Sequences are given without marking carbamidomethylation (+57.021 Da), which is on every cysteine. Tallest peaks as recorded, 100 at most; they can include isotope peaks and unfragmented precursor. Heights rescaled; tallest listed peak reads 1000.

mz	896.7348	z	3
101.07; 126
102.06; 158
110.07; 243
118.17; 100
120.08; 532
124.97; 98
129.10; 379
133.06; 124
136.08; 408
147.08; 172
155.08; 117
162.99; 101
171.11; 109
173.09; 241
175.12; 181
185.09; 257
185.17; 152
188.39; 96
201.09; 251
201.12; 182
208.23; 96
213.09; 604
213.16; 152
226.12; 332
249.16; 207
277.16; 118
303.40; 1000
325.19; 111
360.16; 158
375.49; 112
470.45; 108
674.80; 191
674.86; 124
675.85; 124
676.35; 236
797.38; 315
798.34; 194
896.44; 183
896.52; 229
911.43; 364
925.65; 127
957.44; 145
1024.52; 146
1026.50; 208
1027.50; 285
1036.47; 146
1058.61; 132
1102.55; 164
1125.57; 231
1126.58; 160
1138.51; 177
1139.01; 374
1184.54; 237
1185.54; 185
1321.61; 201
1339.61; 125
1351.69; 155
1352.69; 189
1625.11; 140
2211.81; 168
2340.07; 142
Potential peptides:
1. AEPDFGGTGGSYLDHCIIMEEFSR (prob. 90%)
PTMs: only the fixed ones
Chemical formula: C116H170N30O40S2
Calculated monoisotopic mass: 2687.1632 Da
Precursor error: +7.2 ppm
Explained intensity: 34%
Protein: Isovaleryl-CoA dehydrogenase, mitochondrial (Ivd, Q9VSL9)
Residues: 91-114
Measured neutral mass: 2687.183 Da
Specificity: one end was not made by the enzyme
Assignments: 102.06 is Imm-E, 110.07 is Imm-H, 120.08 is Imm-F, 136.08 is Imm-Y, 173.09 is a2, 175.12 is y1, 201.09 is b2, 360.16 is PDF internal, 798.34 is y6, 911.43 is y7, 957.44 is y16++, 1024.52 is y8, 1036.47 is y18++, 1138.51 is y20++, 1139.01 is y20++ isotope, 1184.54 is y9, 1185.54 is y9 isotope, 1321.61 is y10

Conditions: Taxonomy: Drosophila melanogaster. Cleavage enzyme: trypsin. How were the ions fragmented? By HCD.